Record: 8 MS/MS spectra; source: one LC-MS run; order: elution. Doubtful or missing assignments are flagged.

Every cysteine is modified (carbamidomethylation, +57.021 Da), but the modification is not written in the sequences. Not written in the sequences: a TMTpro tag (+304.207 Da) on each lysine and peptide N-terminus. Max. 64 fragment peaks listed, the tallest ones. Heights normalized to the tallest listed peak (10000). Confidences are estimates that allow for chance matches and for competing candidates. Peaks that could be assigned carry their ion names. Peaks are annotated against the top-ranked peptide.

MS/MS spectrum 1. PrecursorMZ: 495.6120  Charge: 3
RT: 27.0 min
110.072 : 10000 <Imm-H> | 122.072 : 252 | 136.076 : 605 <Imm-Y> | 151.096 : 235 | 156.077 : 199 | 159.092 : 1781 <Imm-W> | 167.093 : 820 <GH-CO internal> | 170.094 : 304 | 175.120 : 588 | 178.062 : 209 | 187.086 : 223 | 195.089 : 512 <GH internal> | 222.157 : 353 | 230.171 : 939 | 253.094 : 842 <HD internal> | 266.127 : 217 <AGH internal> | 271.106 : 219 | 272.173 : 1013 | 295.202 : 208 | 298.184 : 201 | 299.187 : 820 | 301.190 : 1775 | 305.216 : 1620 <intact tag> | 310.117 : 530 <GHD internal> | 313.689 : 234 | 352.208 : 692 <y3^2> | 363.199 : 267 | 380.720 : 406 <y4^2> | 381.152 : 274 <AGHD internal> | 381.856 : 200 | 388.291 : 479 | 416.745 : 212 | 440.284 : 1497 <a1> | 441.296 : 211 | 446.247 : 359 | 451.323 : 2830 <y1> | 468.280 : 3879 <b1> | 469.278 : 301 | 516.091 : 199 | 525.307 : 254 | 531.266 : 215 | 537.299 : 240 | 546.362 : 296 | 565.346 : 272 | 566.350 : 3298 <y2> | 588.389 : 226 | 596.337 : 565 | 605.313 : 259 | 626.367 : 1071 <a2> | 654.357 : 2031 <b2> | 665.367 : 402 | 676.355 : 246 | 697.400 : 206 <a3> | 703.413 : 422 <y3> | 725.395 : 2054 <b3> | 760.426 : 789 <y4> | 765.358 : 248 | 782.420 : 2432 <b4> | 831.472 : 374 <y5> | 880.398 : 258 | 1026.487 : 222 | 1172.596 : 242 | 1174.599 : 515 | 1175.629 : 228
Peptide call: YWAGHDK
Confidence: near certain, 99%
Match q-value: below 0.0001

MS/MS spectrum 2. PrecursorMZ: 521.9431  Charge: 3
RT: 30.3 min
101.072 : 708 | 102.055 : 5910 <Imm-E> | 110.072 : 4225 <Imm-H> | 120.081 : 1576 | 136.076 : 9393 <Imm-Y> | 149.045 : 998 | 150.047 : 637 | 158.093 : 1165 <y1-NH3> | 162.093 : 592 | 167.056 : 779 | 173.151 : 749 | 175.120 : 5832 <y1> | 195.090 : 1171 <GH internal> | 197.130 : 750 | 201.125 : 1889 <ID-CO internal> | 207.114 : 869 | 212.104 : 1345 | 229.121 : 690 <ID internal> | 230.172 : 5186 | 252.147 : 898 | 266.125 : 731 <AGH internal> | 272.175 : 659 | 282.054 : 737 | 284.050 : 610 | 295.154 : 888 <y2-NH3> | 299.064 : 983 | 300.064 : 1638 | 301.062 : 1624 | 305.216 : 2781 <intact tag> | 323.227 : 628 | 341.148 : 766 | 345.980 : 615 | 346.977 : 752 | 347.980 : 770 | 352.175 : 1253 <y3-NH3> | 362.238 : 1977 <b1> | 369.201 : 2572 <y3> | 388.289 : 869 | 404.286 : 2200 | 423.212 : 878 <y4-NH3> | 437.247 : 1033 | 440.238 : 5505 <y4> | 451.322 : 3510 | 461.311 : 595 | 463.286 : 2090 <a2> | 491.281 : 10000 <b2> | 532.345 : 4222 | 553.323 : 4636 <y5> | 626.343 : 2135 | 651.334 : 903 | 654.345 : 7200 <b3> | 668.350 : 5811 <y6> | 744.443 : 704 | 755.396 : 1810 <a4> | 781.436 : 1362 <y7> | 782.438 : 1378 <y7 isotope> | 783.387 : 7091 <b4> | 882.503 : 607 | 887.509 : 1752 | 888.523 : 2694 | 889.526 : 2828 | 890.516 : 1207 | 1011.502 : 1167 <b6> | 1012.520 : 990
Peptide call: GEYEIDIAGHR
Confidence: near certain, 99%
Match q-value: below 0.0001

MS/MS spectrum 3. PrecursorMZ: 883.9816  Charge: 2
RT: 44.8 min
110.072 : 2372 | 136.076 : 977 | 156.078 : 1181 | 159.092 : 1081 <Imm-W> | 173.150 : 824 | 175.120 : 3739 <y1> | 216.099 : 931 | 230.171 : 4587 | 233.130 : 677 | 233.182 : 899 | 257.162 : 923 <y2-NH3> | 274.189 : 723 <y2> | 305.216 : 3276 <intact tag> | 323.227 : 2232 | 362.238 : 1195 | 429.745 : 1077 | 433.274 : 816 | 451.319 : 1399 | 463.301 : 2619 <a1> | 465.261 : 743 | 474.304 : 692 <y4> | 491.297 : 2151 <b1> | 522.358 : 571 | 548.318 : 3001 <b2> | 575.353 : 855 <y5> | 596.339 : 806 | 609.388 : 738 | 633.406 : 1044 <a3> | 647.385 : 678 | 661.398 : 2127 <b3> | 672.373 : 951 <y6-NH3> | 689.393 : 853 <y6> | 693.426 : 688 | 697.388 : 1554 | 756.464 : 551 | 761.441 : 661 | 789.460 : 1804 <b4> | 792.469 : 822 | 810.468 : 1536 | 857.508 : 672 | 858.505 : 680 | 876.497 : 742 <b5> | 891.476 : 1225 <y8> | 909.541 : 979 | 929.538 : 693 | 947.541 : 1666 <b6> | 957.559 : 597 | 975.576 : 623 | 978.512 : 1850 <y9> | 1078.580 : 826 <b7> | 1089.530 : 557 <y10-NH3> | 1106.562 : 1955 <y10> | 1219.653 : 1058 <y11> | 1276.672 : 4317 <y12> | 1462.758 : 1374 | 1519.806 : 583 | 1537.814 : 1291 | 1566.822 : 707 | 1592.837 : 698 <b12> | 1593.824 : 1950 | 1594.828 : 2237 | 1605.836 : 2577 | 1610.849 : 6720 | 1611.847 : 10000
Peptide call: WGIQSAMNTSIVR
Confidence: near certain, 99%
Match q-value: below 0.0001
Probably co-isolated: GAYTLVTFSAK/2 at m/z 883.53, with b2 433.274, y1 451.319, y2 522.358, b3 596.339, y3 609.388, b4 697.388, y4 756.464, b5 810.468, y5 857.508, b6 909.541

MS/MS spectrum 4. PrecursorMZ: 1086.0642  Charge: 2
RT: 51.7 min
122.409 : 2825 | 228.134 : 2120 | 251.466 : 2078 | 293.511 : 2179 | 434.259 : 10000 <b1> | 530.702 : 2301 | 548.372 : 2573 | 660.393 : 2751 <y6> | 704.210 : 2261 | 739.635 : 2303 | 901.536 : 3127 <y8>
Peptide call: EWPPPEDDQLPFGALR
Confidence: toss-up, 60%

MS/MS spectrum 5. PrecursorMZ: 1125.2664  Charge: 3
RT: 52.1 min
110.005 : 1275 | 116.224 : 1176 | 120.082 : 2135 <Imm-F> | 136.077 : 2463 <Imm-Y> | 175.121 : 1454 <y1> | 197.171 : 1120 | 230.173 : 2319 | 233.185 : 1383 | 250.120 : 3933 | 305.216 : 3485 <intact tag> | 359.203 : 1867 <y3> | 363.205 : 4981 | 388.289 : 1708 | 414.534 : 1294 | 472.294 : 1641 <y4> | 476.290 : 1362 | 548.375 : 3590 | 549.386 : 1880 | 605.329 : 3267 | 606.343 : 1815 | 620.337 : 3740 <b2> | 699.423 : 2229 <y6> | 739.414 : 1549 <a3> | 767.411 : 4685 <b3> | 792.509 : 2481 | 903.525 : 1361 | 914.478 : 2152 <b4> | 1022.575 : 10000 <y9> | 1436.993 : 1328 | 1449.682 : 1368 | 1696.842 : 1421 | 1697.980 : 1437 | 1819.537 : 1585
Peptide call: WEFFYGSLDAPSSGAKPPEQVLPSR
Confidence: very likely, 90%
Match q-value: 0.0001

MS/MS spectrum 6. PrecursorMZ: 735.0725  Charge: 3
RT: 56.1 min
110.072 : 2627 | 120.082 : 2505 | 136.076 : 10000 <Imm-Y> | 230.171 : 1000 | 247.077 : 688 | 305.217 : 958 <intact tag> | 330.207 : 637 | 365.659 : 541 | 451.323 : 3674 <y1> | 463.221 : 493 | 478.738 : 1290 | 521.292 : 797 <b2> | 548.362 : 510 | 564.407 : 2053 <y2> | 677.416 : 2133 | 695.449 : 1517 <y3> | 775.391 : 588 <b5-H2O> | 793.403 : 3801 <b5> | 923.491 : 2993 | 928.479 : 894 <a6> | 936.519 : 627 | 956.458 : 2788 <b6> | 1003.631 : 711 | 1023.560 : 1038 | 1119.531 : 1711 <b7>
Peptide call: TDASNYYYLIMLK
Confidence: near certain, 99%
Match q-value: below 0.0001

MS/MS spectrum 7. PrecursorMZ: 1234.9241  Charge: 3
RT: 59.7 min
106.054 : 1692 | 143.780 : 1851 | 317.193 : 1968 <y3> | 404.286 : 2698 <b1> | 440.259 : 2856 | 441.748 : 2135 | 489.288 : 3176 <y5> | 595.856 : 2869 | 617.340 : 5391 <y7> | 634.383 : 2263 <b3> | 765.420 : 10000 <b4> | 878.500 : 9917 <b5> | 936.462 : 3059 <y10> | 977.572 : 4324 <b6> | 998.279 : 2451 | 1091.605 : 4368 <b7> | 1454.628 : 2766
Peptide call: VTEMLVNVLNICSDDELGSEEDGFDGATAAAR
Confidence: very likely, 90%
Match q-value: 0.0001

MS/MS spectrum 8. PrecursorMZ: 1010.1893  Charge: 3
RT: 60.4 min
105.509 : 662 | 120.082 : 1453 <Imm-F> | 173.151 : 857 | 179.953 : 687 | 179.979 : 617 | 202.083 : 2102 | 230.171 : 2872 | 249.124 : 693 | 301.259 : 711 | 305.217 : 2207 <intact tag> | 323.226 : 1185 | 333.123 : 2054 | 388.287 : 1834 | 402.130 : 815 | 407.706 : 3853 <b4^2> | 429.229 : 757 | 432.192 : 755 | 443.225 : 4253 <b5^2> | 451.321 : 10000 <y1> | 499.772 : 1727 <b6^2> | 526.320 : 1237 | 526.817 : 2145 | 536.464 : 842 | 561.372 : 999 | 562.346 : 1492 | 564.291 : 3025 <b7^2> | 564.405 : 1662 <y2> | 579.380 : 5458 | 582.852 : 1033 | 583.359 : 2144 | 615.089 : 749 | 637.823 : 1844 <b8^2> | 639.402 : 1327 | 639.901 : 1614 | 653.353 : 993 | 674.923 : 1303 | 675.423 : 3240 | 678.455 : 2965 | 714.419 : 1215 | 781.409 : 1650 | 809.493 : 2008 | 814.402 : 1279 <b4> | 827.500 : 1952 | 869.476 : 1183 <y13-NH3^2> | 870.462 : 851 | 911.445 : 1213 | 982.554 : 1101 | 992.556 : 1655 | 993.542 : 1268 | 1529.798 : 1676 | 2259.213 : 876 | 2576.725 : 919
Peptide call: EQHDALEFFNSLVDSLDEALK
Confidence: very likely, 90%
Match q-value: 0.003

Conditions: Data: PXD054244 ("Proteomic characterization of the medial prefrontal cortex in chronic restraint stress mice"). organism=Mus musculus. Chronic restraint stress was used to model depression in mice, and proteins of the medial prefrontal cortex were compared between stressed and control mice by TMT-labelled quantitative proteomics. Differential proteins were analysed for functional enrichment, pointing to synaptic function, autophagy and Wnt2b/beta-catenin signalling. Conditions of this sample: material: medial prefrontal cortex. Digestion was done with trypsin. Tandem mass spectra were obtained on Orbitrap Fusion Lumos.